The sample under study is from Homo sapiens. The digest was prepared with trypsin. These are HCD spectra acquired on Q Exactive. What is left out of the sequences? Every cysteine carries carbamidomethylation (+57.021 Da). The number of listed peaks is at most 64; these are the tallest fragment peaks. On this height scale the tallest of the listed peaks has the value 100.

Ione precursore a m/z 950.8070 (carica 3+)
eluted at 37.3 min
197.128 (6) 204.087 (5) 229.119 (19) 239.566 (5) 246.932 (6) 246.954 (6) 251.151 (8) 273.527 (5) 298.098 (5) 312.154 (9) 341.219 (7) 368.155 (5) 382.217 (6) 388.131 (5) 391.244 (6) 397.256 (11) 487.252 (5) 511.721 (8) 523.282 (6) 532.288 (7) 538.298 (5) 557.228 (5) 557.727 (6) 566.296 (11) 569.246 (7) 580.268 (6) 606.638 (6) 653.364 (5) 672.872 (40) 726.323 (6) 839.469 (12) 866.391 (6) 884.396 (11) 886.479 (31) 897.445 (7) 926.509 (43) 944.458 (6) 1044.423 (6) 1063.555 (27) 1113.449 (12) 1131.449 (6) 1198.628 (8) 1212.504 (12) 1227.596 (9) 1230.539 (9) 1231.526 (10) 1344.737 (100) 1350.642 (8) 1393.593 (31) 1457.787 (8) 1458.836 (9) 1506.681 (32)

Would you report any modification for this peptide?
The answer is no.

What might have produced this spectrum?
VETVHCSACSVYIPALHSSVQQHLK
Confidence: 99%

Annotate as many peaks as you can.
b2 at 229.119; int LH at 251.151; int HC at 298.098; b3-H2O at 312.154; y3 at 397.256; y9-H2O 2+ at 523.282; y9 2+ at 532.288; a5 at 538.298; b10-H2O 2+ at 557.228; b10-H2O 2+ isotope at 557.727; b5 at 566.296; y5 at 653.364; y12 2+ at 672.872; b6 at 726.323; y7 at 839.469; b8-H2O at 866.391; b8 at 884.396; y8 at 926.509; b9 at 1044.423; y9 at 1063.555; b10-H2O at 1113.449; b10 at 1131.449; b11-H2O at 1212.504; b22 2+ at 1227.596; b11 at 1230.539; y12 at 1344.737; b12 at 1393.593; b13 at 1506.681